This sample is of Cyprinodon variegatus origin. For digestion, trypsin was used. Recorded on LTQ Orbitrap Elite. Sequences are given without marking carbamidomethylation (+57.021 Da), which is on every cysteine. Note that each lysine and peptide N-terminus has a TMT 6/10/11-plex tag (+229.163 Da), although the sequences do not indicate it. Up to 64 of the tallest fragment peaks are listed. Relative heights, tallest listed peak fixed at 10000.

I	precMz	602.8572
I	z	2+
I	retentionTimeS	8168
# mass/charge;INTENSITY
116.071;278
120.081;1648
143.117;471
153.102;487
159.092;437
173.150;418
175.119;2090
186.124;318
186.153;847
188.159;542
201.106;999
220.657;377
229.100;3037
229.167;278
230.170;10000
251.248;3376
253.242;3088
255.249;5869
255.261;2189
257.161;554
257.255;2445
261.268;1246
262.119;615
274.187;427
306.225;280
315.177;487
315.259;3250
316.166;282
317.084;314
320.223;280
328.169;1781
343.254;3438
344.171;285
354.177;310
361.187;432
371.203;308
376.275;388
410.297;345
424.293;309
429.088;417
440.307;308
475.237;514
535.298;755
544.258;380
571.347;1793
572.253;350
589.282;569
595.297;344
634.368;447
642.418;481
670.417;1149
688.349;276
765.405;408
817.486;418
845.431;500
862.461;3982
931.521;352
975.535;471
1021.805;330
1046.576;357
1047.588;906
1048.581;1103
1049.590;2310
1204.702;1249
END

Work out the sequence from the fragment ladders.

The precursor ion (m/z 602.8572, charge 2+) has a neutral mass of 1203.700 Da.

With water plus a proton (19.018) as the starting point, the y ladder from the C-terminus reads:
y1 175.119: +156.101 = R
y2 274.187: +99.068 = V
y4 535.298: +261.111 = a gap, perhaps F + N
y5 634.368: +99.070 = V
y6 765.405: +131.037 = M
y7 862.461: +97.056 = P
The whole peptide (MH+) lies 342.25 above the last y ion, matching L/I with the terminal +229.16

b series read N-terminus first; origin at a proton (1.007):
b1 343.254: +342.247 = L/I with the terminal +229.16
b2 440.307: +97.053 = P
b3 571.347: +131.040 = M
b4 670.417: +99.070 = V
b5 817.486: +147.069 = F
b6 931.521: +114.035 = N
From the last b ion up to MH+ less water: 255.18 = a gap, perhaps R + V

The peptide in the match is LPMVFNVR, at 1203.700 Da by calculation. The mass differences alone cannot distinguish L from I.

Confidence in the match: near certain, 99%
Annotated peaks: 120.081 -> imm. F | 175.119 -> y1 | 230.170 -> tag ion | 257.161 -> y2-NH3 | 274.187 -> y2 | 315.259 -> a1 | 328.169 -> internal PMV | 343.254 -> b1 | 361.187 -> internal VFN | 371.203 -> y3-NH3 | 440.307 -> b2 | 475.237 -> internal PMVF | 535.298 -> y4 | 571.347 -> b3 | 589.282 -> internal PMVFN | 634.368 -> y5 | 642.418 -> a4 | 670.417 -> b4 | 688.349 -> internal PMVFNV | 765.405 -> y6 | 817.486 -> b5 | 845.431 -> y7-NH3 | 862.461 -> y7 | 931.521 -> b6 | 1204.702 -> parent